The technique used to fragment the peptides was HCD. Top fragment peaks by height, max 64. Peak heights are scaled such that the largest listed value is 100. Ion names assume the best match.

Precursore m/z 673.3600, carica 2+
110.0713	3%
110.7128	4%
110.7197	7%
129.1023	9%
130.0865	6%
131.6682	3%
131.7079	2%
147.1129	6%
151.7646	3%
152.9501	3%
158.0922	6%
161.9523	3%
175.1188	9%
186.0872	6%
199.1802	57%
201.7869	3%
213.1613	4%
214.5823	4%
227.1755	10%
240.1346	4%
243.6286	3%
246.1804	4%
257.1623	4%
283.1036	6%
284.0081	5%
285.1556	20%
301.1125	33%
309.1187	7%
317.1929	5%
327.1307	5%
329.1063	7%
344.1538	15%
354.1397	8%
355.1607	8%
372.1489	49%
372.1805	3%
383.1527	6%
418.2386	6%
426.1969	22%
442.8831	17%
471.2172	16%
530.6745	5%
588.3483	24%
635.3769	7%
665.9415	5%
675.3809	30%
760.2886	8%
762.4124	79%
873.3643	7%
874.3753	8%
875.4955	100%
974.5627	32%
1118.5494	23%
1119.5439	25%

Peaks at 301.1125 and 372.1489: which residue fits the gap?
The two peaks differ by 71.0364; this matches alanine (A), residue mass 71.0371.

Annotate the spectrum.
175.1188 y1 +R, 317.1929 y3 +AA, 418.2386 y4 +T, 588.3483 y6 +GL, 675.3809 y7 +S, 762.4124 y8 +S, 875.4955 y9 +L, 974.5627 y10 +V, 301.1125 b3 +ADN, 372.1489 b4 +A, 471.2172 b5 +V, 158.0922 y1-NH3, 283.1036 b3-H2O, 354.1397 b4-H2O, 344.1538 a4, 186.0872 int NA, 213.1613 int VL, 285.1556 int NAV

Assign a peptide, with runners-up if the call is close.
ADNAVLSSGLTAAR - 99%

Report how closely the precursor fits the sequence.
Using the theoretical m/z of 673.3571, one obtains an error of +4.2 ppm.

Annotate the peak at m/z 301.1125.
m/z 301.1125: b3, the first 3 residues (ADN), charge 1+.